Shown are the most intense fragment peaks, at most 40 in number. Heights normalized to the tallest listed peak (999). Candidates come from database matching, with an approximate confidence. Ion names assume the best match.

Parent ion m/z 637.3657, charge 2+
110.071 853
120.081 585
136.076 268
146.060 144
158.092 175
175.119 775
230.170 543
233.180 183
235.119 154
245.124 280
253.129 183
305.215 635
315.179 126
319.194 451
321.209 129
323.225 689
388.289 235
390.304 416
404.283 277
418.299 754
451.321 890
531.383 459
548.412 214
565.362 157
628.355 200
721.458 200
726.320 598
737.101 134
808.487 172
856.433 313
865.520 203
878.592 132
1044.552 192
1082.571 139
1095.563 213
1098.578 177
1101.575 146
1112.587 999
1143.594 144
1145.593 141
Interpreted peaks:
175.119,y1
418.299,b1
305.215,tag ion
726.320,y6-NH3
120.081,imm F
531.383,b2
390.304,a1
856.433,y7
245.124,y2-NH3
628.355,parent-H2O 2+
721.458,b3
158.092,y1-NH3
808.487,b4
What it could be:
1. (+304.21)-ILW(+3.99)SGFSR (prob. 90%)
Molecular formula: C53[13C]7H93N13[15N]2O15
Backbone bonds with an ion: 5 of 7
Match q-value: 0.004
From protein: Extracellular calcium-sensing receptor (Casr, Q9QY96)
Species: Mus musculus
Stretches of unproven order: G5-S7

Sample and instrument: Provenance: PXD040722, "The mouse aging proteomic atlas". The material is from Mus musculus. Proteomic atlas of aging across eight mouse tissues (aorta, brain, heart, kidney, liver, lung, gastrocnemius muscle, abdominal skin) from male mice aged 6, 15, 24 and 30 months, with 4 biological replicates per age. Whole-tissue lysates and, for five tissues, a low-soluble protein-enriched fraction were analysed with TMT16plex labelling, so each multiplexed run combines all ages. Experimental condition: strain: C57BL/6J; genotype: wild type; mixed in run: ages 6, 15, 24 and 30 months. Digested with trypsin. These spectra were measured on Orbitrap Fusion Lumos.